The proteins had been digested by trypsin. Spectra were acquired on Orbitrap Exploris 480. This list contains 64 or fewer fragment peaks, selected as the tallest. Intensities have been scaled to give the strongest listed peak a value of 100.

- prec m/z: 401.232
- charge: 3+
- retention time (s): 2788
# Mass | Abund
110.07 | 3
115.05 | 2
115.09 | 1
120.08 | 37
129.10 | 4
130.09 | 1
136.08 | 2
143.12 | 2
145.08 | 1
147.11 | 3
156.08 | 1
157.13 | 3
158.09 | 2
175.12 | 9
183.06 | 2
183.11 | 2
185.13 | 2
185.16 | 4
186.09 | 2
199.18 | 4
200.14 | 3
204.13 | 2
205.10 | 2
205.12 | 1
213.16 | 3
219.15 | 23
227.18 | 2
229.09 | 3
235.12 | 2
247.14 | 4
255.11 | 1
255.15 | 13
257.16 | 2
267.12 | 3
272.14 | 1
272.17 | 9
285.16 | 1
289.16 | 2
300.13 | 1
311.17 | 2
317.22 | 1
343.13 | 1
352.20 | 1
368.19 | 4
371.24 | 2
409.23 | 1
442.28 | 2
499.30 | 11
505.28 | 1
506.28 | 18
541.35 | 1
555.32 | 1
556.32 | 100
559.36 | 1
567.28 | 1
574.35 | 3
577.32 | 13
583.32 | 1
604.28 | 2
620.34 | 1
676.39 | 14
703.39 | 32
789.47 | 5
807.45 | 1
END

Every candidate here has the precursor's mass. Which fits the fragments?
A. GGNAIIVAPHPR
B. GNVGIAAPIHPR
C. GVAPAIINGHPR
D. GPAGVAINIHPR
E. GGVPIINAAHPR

Answer: A
How many b and y ions match? 12 for A, 5 for B, 4 for C, 4 for D and 6 for E.

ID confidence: 99%
Peak annotations:
y1 175.12
y2 272.17
y3 409.23
y3²⁺ 205.12
y4 506.28
y5 577.32
y5²⁺ 289.16
y6 676.39
y7 789.47
b2 115.05
b3 229.09
b4 300.13
y1-NH3 158.09
y2-NH3 255.15
a4 272.14
immonium H 110.07